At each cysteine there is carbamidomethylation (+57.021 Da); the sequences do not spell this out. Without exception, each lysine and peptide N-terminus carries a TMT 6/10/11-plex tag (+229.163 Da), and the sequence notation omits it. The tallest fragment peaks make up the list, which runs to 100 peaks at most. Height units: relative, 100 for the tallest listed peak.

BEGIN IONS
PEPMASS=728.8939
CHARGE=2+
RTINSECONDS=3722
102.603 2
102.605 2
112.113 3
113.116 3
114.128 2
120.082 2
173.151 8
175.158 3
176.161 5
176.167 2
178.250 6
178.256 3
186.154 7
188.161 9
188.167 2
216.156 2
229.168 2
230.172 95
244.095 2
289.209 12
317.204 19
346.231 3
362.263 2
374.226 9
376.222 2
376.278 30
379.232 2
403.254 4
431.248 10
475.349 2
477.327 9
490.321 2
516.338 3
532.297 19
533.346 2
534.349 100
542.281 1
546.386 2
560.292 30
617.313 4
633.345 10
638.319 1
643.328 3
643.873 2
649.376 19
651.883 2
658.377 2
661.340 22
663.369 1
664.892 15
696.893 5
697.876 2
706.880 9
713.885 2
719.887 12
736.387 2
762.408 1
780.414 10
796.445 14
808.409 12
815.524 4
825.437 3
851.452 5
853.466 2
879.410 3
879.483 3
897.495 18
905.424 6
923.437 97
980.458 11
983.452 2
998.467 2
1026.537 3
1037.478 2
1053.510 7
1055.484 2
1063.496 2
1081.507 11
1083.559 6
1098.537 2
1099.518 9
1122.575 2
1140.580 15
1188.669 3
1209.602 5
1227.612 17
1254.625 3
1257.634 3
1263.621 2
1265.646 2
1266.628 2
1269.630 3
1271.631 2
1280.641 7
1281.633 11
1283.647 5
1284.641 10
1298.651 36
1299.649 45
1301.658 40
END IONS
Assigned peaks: [(376.278, "y1+"), (477.327, "y2+"), (534.349, "y3+"), (649.376, "y4+"), (796.445, "y5+"), (897.495, "y6+"), (1026.537, "y7+"), (1083.559, "y8+"), (542.281, "y8++"), (1140.580, "y9+"), (317.204, "b1+"), (374.226, "b2+"), (431.248, "b3+"), (560.292, "b4+"), (661.340, "b5+"), (808.409, "b6+"), (923.437, "b7+"), (980.458, "b8+"), (1081.507, "b9+"), (516.338, "y3-H2O+"), (879.483, "y6-H2O+"), (1122.575, "y9-H2O+"), (643.328, "b5-H2O+"), (905.424, "b7-H2O+"), (1063.496, "b9-H2O+"), (289.209, "a1+"), (346.231, "a2+"), (403.254, "a3+"), (532.297, "a4+"), (633.345, "a5+"), (780.414, "a6+"), (1053.510, "a9+"), (719.887, "precursor-H2O++"), (244.095, "internal-GGE"), (120.082, "immonium F"), (230.172, "cleaved tag")]
Assignment: SGGETFDGTK
Estimated confidence: 99%
PTMs: only the fixed ones; Monoisotopic mass: 1455.7611 Da; Matched intensity: 64%; Bond coverage: 9 of 9; From protein: Electron transfer flavoprotein small subunit (Dhaf_2776, B8FX81); Residues: 238-247; Neutral mass: 1455.773 Da

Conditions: Biological source: Desulfitobacterium hafniense DCB-2. Sample details: strain: DCB-2; material: cells; extract: OFF-Gel peptide fraction; fraction: 02. Proteolysis was carried out with trypsin. Instrument used: Orbitrap Fusion Lumos. Fragmentation used: HCD.